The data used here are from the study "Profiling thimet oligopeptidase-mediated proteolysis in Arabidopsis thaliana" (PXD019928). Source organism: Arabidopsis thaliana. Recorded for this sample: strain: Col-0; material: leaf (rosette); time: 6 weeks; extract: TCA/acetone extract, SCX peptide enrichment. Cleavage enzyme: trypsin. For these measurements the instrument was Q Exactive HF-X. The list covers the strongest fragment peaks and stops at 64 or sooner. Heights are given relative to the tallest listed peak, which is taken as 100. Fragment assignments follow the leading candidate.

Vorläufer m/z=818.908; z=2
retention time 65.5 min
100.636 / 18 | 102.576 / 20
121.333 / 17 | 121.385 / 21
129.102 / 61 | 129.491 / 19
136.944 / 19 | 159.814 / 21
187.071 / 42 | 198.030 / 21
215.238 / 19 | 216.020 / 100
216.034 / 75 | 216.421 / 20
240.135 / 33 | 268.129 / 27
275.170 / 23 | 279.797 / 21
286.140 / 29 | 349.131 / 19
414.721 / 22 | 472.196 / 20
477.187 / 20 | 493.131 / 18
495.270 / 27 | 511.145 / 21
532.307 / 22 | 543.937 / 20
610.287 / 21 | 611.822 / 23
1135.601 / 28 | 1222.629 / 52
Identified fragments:
y2 +QK	275.170
y4 +KE	532.307
y9	1135.601
y10 +S	1222.629
y10++	611.822
b2 +EG	187.071
b3 +V	286.140
y1-H2O	129.102
b3-H2O	268.129
Candidate: EGVESFDIDIKEQK 0.90
Chemical formula: C71H113N17O27; Explained intensity: 33%; Bond coverage: 6 of 13; Measured neutral mass: 1635.801 Da; Peptide ends: one end was not made by the enzyme; Stretches of unproven order: E1-G2, F6-I10, K11-E12, Q13-K14